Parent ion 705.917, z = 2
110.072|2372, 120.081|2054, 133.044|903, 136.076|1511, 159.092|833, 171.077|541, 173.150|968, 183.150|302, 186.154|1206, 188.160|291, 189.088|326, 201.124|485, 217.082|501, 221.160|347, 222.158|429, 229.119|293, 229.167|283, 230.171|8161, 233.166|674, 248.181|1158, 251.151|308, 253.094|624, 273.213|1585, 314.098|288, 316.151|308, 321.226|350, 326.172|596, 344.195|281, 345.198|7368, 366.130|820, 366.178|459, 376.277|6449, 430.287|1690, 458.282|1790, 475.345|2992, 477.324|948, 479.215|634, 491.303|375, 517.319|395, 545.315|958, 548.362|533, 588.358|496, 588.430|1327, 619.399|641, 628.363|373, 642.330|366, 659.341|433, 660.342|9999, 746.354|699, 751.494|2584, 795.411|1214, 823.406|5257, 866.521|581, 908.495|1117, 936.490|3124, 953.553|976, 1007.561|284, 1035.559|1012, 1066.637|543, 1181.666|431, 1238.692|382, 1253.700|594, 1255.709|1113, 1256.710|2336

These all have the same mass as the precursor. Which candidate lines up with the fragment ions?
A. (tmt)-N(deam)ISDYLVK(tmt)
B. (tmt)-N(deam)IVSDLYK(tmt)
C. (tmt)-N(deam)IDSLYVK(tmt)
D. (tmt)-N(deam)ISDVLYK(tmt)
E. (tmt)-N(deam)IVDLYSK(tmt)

Best fit: A

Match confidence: 99%
Peak identities: y1 376.28, y2 475.35, y3 588.43, y4 751.49, y5 866.52, y6 953.55, y7 1066.64, b1 345.20, b2 458.28, b3 545.32, b4 660.34, b5 823.41, b6 936.49, b7 1035.56, b4-H2O 642.33, a2 430.29, a3 517.32, a5 795.41, a6 908.50, a7 1007.56, int IS 201.12, int ISD 316.15, int SDY 366.13, int ISDY 479.22, imm Y 136.08, whole tag 230.17